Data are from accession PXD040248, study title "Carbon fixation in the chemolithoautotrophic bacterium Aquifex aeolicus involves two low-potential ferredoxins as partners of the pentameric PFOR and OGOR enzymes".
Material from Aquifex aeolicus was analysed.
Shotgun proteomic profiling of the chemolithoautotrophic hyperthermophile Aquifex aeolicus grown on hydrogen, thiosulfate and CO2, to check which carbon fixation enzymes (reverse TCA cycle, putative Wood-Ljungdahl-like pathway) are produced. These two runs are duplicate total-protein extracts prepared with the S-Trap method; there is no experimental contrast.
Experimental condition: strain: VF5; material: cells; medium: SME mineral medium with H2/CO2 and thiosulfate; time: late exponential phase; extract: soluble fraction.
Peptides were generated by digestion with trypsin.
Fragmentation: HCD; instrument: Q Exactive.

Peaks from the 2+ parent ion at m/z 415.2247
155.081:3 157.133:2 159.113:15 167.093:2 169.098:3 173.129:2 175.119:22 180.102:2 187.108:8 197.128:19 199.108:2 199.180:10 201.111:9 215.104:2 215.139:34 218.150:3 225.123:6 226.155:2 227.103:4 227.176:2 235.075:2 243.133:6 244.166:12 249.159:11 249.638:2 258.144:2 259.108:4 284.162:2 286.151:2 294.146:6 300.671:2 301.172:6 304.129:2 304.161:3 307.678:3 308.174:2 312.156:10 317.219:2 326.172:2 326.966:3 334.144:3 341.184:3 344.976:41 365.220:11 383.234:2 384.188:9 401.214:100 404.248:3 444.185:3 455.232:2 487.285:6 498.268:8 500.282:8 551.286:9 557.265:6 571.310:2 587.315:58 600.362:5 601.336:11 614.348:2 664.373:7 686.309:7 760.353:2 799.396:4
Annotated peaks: 159.113 int SV-CO | 169.098 int SV-H2O | 175.119 y1 | 187.108 int SV | 197.128 int VP | 199.108 int PE-CO | 215.139 a2 | 225.123 b2-H2O | 227.103 int PE | 243.133 b2 | 284.162 int SVP | 286.151 y2-H2O | 304.161 y2 | 312.156 b3-H2O | 326.172 int VPE | 384.188 y3-NH3 | 401.214 y3 | 500.282 y4 | 587.315 y5
Best candidate: ELSVPER
Confidence: confident
Modifications: none
Molecular formula: C35H60N10O13
Monoisotopic mass: 828.4341 Da
Mass error: +0.9 ppm
Backbone bonds with an ion: 5 of 6
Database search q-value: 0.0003
Source protein: Aconitate hydratase (ENJ61_08070, A0A7C5L3K1)
Protein's organism: Aquifex aeolicus
Another precursor seems to contribute: YLM[Oxidation]SVAK, 2+, precursor 414.22. Ions: 218.150 y2 | 317.219 y3 | 404.248 y4 | 551.286 y5 | 664.373 y6